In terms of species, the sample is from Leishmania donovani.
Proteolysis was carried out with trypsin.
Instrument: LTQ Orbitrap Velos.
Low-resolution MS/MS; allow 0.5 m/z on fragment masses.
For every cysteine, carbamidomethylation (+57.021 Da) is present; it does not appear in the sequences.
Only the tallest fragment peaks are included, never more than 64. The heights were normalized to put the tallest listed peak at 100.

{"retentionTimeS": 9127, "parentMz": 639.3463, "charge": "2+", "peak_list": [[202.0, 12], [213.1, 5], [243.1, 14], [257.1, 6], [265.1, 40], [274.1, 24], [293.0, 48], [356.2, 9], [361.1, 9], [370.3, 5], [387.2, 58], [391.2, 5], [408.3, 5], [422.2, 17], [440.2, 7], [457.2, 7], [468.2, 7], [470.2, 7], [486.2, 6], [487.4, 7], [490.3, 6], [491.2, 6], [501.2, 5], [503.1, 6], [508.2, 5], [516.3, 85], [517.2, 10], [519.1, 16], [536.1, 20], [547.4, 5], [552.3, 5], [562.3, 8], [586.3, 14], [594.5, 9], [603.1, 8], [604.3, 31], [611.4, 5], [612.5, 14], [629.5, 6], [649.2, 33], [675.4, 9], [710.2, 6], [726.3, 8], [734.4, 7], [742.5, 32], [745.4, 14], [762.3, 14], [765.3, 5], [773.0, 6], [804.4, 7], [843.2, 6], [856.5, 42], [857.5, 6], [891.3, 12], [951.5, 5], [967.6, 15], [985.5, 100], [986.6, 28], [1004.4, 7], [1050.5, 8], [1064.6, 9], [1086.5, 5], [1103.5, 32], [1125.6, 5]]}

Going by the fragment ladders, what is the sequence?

The uncharged mass of the precursor at m/z 639.3463 (2+) is 1276.678 Da.

In the y series, reading runs from the C-terminus and begins at water plus a proton (19.018):
y2 274.1: +255.1 = possibly R + V (order not shown)
y3 387.2: +113.1 = L/I
y4 516.3: +129.1 = E
y5 629.5: +113.2 = L/I
y6 742.5: +113.0 = L/I
y7 856.5: +114.0 = N
y8 985.5: +129.0 = E
Last y ion to whole peptide (MH+): 292.2 = possibly E + Y (order not shown)

b series (read from the N-terminus; start 1.007, a proton):
b2 293.0: +292.0 = possibly E + Y (order not shown)
b3 422.2: +129.2 = E
b4 536.1: +113.9 = N
b5 649.2: +113.1 = L/I
b6 762.3: +113.1 = L/I
b7 891.3: +129.0 = E
b8 1004.4: +113.1 = L/I
b9 1103.5: +99.1 = V
Step from the last b ion to MH+ less water: 156.2 = R

What the steps support is [gap 292.0]ENLLELVR; they leave the rest open. Read L as L or I.

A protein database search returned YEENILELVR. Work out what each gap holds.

292.0 Da is YE, whose residues add up to 292.106.
Peptide mass: 1276.666 Da (calculated).

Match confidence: 99%
Peak assignments:
985.5	y8
516.3	y4
387.2	y3
293.0	b2
856.5	y7
265.1	a2
649.2	b5
1103.5	b9
742.5	y6
986.6	y8 M+1
274.1	y2
536.1	b4
422.2	b3
519.1	b4-NH3
967.6	y8-H2O
762.3	b6
891.3	b7
517.2	y4 M+1
1004.4	b8
734.4	a6
257.1	y2-NH3
857.5	y7 M+1
629.5	y5
611.4	y5-H2O
508.2	a4
1086.5	b9-NH3